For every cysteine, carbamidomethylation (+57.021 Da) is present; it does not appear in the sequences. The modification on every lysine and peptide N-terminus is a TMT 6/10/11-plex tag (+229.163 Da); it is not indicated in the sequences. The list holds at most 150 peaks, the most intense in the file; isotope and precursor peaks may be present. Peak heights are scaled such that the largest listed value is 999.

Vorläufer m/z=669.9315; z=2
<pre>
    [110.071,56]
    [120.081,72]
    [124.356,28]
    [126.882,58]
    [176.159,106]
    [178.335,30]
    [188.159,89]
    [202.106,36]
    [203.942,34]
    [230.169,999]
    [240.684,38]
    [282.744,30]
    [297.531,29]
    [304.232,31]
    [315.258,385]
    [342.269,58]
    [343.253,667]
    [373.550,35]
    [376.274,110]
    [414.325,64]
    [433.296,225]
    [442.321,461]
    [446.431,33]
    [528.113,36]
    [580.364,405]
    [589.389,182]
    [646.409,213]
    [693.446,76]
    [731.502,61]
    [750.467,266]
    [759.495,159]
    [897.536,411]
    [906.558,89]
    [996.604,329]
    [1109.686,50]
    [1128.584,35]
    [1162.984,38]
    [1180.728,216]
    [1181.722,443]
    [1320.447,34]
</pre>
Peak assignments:
120.081 → immonium F
230.169 → whole tag
315.258 → a1
343.253 → b1
376.274 → y1
414.325 → a2
433.296 → y2
442.321 → b2
580.364 → y3
589.389 → b3
646.409 → b4
693.446 → y4
731.502 → a5
750.467 → y5
759.495 → b5
897.536 → y6
906.558 → b6
996.604 → y7
Hits:
- IVFGIFGK - very strong, 99%
Modifications: only the fixed ones; From protein: Peptidyl-prolyl cis-trans isomerase (NEMVEDRAFT_v1g215109, A7SNV4); Protein positions: 52-59; Precursor neutral mass: 1337.848 Da; Residues whose order the peaks leave open: none

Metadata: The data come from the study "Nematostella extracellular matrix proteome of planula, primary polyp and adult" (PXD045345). Taxon: Nematostella vectensis. Conditions of this sample: material: decellularized mesoglea (extracellular matrix). The protein sample was treated with trypsin for digestion. Data acquired on Q Exactive.